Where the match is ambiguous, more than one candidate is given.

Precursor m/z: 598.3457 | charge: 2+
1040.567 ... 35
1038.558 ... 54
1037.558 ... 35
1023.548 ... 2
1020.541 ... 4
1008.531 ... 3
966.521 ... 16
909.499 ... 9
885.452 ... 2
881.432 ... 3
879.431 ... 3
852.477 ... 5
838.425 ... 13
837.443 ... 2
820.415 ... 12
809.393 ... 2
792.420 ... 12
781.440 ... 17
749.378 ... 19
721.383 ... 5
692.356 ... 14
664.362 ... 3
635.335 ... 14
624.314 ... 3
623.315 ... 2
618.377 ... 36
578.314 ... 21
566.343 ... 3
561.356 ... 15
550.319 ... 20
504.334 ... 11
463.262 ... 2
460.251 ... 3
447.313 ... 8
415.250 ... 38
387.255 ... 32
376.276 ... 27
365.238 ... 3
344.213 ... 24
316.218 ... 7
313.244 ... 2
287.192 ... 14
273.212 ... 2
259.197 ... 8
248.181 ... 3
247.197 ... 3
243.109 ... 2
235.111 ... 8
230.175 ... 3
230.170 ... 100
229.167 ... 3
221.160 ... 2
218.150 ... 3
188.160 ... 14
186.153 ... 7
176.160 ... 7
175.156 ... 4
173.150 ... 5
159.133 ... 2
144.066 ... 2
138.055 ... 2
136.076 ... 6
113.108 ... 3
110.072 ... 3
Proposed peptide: [TMT6plex]-GGAYGGGAK[TMT6plex]
Reliability: confident
Alternative assignments: none
Molecular formula: C47[13C]8H88N12[15N]2O15; Calculated monoisotopic mass: 1194.6763 Da; Mass error: +0.5 ppm; Intensity explained: 64%; Cleavages seen: 8 of 8; From protein: Presequence protease, mitochondrial (PITRM1, Q5JRX3)
Peak identities: {"y1": 376.276, "y2": 447.313, "y3": 504.334, "y4": 561.356, "y5": 618.377, "y6": 781.440, "y7": 852.477, "y8": 909.499, "b1": 287.192, "b2": 344.213, "b3": 415.250, "b4": 578.314, "b5": 635.335, "b6": 692.356, "b7": 749.378, "b8": 820.415, "a1": 259.197, "a2": 316.218, "a3": 387.255, "a4": 550.319, "a6": 664.362, "a7": 721.383, "a8": 792.420, "int(GGGA)": 243.109, "imm Y": 136.076, "intact tag": 230.170}

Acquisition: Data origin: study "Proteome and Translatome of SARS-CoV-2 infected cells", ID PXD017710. The sample is from Homo sapiens. Sample details: run type: fraction series; material: cells; fraction: 4. The sample was digested using trypsin. Tandem mass spectra were obtained on Q Exactive HF by means of HCD fragmentation.